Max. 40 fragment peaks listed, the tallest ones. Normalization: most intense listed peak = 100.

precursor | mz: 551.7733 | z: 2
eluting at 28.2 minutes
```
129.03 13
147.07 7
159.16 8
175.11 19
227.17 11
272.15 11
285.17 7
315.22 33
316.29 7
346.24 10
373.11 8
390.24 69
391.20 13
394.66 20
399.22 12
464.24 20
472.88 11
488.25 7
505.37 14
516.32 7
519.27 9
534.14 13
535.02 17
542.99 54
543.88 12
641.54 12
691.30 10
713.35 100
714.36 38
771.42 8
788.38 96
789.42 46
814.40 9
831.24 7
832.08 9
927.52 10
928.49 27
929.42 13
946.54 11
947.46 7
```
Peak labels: 175.11 [y1]; 390.24 [y3]; 505.37 [y4]; 691.30 [y5]; 346.24 [y5 2+]; 788.38 [y6]; 394.66 [y6 2+]; 472.88 [y7 2+]; 516.32 [y8 2+]; 315.22 [b3]; 713.35 [b6]; 814.40 [b7]; 928.49 [b8]; 272.15 [y2-NH3]; 373.11 [y3-NH3]; 488.25 [y4-NH3]; 771.42 [y6-NH3]; 927.52 [y7-NH3]; 542.99 [precursor-H2O 2+]; 391.20 [y3 M+1]; 714.36 [b6 M+1]; 789.42 [y6 M+1]; 929.42 [b8 M+1]
Top hit: ASRPWDTNR 99%
Mods: none
Monoisotopic mass: 1101.5316 Da
Cleavages seen: 8 of 8
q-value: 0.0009
Precursor neutral mass: 1101.532 Da

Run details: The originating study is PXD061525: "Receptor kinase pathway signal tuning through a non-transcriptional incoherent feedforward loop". Organism of origin: Arabidopsis thaliana. The study asks how CLE45 peptide signalling through the receptor kinase BAM3 regulates its downstream effector MAKR5 in Arabidopsis vascular development. MAKR5-GFP was immunoprecipitated from wild-type or bam3-2 backgrounds after mock or CLE45 treatment in three experiments (roots, seedlings, VISUAL-assay cotyledons). Interactors and MAKR5 phosphorylation were analysed by LC-MS/MS. Sample conditions: treatment: CLE45 peptide; material: roots; dose: 20 nM; time: 3 h treatment; extract: anti-GFP immunoprecipitate, gel lane 15-250 kDa. The proteins were cleaved with trypsin. Recorded on Orbitrap Fusion. Fragment masses are of low resolution, good to about 0.5 m/z.